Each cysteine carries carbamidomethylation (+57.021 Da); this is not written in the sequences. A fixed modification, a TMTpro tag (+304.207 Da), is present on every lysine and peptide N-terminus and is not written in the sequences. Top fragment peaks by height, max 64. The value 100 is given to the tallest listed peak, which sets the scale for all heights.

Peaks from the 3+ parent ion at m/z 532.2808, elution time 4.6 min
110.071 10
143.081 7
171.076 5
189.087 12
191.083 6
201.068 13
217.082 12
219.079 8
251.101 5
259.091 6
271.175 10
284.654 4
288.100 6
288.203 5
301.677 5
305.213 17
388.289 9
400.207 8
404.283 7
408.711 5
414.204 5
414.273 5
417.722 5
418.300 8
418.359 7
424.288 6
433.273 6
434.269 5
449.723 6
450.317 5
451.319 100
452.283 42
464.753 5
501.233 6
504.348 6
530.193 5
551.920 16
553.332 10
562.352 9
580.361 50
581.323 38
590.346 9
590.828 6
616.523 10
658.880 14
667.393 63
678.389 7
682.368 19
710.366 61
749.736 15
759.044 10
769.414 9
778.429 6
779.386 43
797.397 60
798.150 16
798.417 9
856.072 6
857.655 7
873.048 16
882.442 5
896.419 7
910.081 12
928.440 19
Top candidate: FEESMSEK (0.99)
Elemental formula: C57[13C]14H113N11[15N]4O23S; Monoisotopic mass: 1593.8206 Da; Precursor mass error: +0.0 ppm; Intensity explained: 64%; Cleavages seen: 7 of 7; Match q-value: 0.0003; Protein: Golgi apparatus protein 1 (GLG1, Q92896); Residues: 343-350; Organism: Homo sapiens; Precursor neutral mass: 1593.821 Da
Fragment annotation:
- 451.319: y1+
- 667.393: y3+
- 710.366: b3+
- 797.397: b4+
- 580.361: y2+
- 779.386: b4-H2O+
- 452.283: b1+
- 581.323: b2+
- 928.440: b5+
- 682.368: a3+
- 305.213: tag ion
- 201.068: internal-SM-H2O
- 217.082: internal-ES
- 189.087: internal-ES-CO
- 553.332: a2+
- 562.352: y2-H2O+
- 219.079: internal-SM
- 424.288: a1+
- 259.091: internal-EE
- 191.083: internal-SM-CO

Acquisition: The analysed material came from Homo sapiens. Sample details: run type: fraction series; material: spinal cord tissue; extract: high-pH reversed-phase peptide fraction; fraction: 62. Enzyme: trypsin. Fragmentation: HCD; instrument: Orbitrap Astral.